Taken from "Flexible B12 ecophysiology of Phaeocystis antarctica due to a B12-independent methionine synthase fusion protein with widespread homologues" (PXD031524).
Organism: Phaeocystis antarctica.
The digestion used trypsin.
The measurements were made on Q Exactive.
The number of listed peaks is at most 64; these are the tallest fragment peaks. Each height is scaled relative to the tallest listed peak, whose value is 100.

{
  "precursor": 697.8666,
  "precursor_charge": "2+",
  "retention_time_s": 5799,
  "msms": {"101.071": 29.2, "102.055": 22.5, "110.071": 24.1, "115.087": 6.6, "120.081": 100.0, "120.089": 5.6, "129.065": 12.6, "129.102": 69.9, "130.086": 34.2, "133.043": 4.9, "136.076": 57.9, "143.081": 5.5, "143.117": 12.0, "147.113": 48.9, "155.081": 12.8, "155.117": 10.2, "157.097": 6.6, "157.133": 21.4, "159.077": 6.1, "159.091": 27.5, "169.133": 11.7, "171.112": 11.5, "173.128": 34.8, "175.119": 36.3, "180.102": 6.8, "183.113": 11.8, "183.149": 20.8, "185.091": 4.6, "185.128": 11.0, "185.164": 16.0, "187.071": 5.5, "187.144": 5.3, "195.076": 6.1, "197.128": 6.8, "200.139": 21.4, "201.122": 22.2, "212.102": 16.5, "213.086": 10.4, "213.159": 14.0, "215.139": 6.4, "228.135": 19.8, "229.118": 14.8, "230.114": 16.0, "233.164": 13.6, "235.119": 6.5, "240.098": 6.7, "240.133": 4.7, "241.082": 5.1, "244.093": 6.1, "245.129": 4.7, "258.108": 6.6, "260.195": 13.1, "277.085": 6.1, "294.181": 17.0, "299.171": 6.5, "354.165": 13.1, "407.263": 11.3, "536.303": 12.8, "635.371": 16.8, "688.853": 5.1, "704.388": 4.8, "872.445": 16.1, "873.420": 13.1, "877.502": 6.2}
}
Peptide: QELM[Oxidation]EIVEFLK
P(correct): 0.99
Molecular formula: C63H103N13O20S
Calculated monoisotopic mass: 1393.7163 Da
Share of listed intensity explained: 40%
Bond coverage: 7 of 10
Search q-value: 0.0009
From protein: ATPase AAA-type core domain-containing protein (PANT1444_LOCUS8047, A0A7S0EGD0)
Protein positions: 233-243
Organism: Phaeocystis antarctica
Neutral mass: 1393.719 Da
Fragment annotation:
101.071	a1
102.055	immonium E
120.081	immonium F
129.102	y1-18
130.086	y1-17
147.113	y1
230.114	a2
240.098	b2-18
241.082	b2-17
258.108	b2
260.195	y2
354.165	b3-17
407.263	y3
536.303	y4
635.371	y5
688.853	parent-18(2+)
877.502	y7